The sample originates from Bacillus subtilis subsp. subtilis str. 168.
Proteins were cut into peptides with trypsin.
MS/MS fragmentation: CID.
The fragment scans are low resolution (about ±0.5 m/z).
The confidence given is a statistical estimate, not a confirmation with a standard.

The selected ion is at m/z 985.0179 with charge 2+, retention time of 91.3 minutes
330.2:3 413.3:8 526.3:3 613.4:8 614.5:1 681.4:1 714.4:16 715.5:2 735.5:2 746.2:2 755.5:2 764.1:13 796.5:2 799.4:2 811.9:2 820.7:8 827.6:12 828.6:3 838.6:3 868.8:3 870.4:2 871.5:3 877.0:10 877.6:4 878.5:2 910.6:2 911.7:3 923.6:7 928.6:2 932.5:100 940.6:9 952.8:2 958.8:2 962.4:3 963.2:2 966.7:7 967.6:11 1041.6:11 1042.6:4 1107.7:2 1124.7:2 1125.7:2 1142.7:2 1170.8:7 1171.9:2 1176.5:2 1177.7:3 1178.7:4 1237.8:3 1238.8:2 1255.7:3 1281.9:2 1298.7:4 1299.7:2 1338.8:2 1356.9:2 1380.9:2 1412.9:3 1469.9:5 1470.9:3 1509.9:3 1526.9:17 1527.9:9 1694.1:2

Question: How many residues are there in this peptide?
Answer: 18 residues in total.

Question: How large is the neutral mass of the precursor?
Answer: 1968.021 Da, from (m/z − 1.00728) × 2.

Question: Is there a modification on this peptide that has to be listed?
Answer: No modification to report.

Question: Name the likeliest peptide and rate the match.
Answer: TDLIGGNQETLLTSIHEK
Assignment confidence: very high, 99%

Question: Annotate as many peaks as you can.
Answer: b3 330.2, y3 413.3, y4 526.3, y5 613.4, y5 M+1 614.5, y6 714.4, y6 M+1 715.5, y14^2 764.1, b8 799.4, y15^2 820.7, y7 827.6, y7 M+1 828.6, y16^2 877.0, b9-NH3 911.7, y8-NH3 923.6, b9 928.6, y8 940.6, y9 1041.6, y9 M+1 1042.6, b11-H2O 1124.7, b11-NH3 1125.7, b11 1142.7, y10 1170.8, y10 M+1 1171.9, b12-H2O 1237.8, b12 1255.7, y11 1298.7, y11 M+1 1299.7, b13-H2O 1338.8, b13 1356.9, y12 1412.9, y13 1469.9, y13 M+1 1470.9, y14-NH3 1509.9, y14 1526.9, y14 M+1 1527.9

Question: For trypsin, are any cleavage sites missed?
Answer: It has none.

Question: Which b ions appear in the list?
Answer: b3, b8, b9, b11, b12 and b13.

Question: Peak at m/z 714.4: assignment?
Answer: m/z 714.4 = y6; the last 6 residues (TSIHEK), charge 1+.

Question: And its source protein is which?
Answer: Probable metallo-hydrolase YqgX (yqgX, P54501), residues 159 to 176.